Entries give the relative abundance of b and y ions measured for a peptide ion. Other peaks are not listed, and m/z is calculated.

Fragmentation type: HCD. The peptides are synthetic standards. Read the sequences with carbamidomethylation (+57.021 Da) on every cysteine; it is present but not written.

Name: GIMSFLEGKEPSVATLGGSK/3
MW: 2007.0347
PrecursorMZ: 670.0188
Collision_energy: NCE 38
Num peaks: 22
147.113 20 y(1)
171.113 45 b(2)
234.145 13 y(2)
291.166 21 y(3)
302.153 9 b(3)
348.188 76 y(4)
458.759 9 y(10)++
461.272 38 y(5)
536.254 3 b(5)
562.320 41 y(6)
633.357 56 y(7)
680.359 7 y(14)++
732.425 21 y(8)
736.901 7 y(15)++
810.436 7 y(16)++
819.457 22 y(9)
916.510 100 y(10)
1045.552 24 y(11)
1092.539 7 b(10)
1173.647 6 y(12)
1230.669 16 y(13)
1359.711 8 y(14)

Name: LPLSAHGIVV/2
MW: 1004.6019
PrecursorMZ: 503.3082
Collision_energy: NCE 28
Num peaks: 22
118.086 18 y(1)
211.144 25 b(2)
217.155 46 y(2)
298.182 1 y(6)++
310.182 2 b(6)++
324.228 4 b(3)
338.692 59 b(7)++
395.235 60 b(8)++
398.240 1 y(8)++
411.260 1 b(4)
444.769 42 b(9)++
446.766 100 y(9)++
482.297 1 b(5)
524.319 6 y(5)
595.356 3 y(6)
619.356 6 b(6)
676.378 53 b(7)
682.388 17 y(7)
789.462 60 b(8)
795.472 33 y(8)
888.530 21 b(9)
892.525 33 y(9)

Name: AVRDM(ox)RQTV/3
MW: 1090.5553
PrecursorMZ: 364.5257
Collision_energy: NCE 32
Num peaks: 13
118.086 24 y(1)
164.111 5 b(3)++
171.113 14 b(2)
219.134 14 y(2)
373.192 39 b(6)++
437.222 31 b(7)++
442.241 100 b(4)
461.232 39 y(7)++
487.745 7 b(8)++
503.294 6 y(4)
510.766 21 y(8)++
650.329 4 y(5)
765.356 4 y(6)

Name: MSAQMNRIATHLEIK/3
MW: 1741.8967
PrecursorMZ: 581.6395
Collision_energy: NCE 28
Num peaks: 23
147.113 10 y(1)
219.080 13 b(2)
260.197 11 y(2)
290.117 2 b(3)
320.195 2 y(5)++
389.239 2 y(3)
406.237 2 y(7)++
410.184 2 b(7)++
502.244 3 b(9)++
502.324 4 y(4)
597.851 7 y(10)++
621.298 3 b(11)++
639.382 2 y(5)
663.372 27 y(11)++
677.840 4 b(12)++
727.401 26 y(12)++
740.430 7 y(6)
742.361 16 b(13)++
762.919 55 y(13)++
798.903 5 b(14)++
806.435 100 y(14)++
819.360 2 b(7)
1003.481 2 b(9)

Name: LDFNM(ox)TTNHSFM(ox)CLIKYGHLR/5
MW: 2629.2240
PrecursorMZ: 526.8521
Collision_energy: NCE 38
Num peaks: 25
175.119 33 y(1)
213.135 4 y(3)++
229.118 26 b(2)
241.645 3 y(4)++
288.203 14 y(2)
323.177 6 y(5)++
387.218 19 y(9)+++
387.224 19 y(6)++
425.262 7 y(3)
443.767 8 y(7)++
482.283 45 y(4)
500.309 5 y(8)++
559.950 4 y(13)+++
580.324 10 y(9)++
631.647 4 y(15)+++
645.347 100 y(5)
653.842 6 y(10)++
665.329 5 y(16)+++
727.376 5 y(11)++
770.892 8 y(12)++
773.442 62 y(6)
839.421 7 y(13)++
886.526 28 y(7)
999.610 5 y(8)
1159.641 6 y(9)

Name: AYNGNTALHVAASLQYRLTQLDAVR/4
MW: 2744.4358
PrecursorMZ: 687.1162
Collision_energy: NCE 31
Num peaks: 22
175.119 10 y(1)
235.108 30 b(2)
345.224 11 y(3)
349.151 3 b(3)
460.251 3 y(4)
647.694 9 y(17)+++
681.878 3 y(11)++
682.357 6 b(19)+++
685.388 6 y(18)+++
709.067 4 y(19)+++
738.420 3 y(12)++
742.750 6 y(20)+++
780.764 8 y(21)+++
781.936 6 y(13)++
799.771 47 y(22)+++
817.455 14 y(14)++
837.786 100 y(23)+++
852.973 33 y(15)++
902.507 24 y(16)++
971.037 25 y(17)++
1027.579 10 y(18)++
1063.097 5 y(19)++

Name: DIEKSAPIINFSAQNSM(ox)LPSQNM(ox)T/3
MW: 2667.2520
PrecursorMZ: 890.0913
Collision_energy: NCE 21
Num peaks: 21
120.066 2 y(1)
267.101 9 y(2)
381.144 17 y(3)
484.277 6 b(9)++
509.202 6 y(4)
541.298 13 b(10)++
614.832 18 b(11)++
644.325 26 b(6)
658.348 11 b(12)++
693.287 100 y(6)
757.896 11 b(14)++
806.371 17 y(7)
814.918 9 b(15)++
854.462 21 b(8)
858.434 18 b(16)++
931.951 19 b(17)++
967.546 25 b(9)
988.493 51 b(18)++
1040.439 11 y(9)
1081.589 13 b(10)
1154.482 9 y(10)

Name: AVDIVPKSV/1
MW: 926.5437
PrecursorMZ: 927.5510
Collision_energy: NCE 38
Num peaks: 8
171.113 19 b(2)
205.118 2 y(2)
286.140 100 b(3)
333.213 11 y(3)
399.224 12 b(4)
430.266 19 y(4)
498.292 1 b(5)
529.334 1 y(5)

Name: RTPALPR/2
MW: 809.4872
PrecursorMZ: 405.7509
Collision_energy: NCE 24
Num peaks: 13
175.119 39 y(1)
258.156 15 b(2)
272.172 12 y(2)
277.176 23 y(5)++
318.695 3 b(6)++
327.700 5 y(6)++
385.256 2 y(3)
426.246 15 b(4)
456.293 4 y(4)
539.330 100 b(5)
553.346 76 y(5)
636.383 25 b(6)
654.393 72 y(6)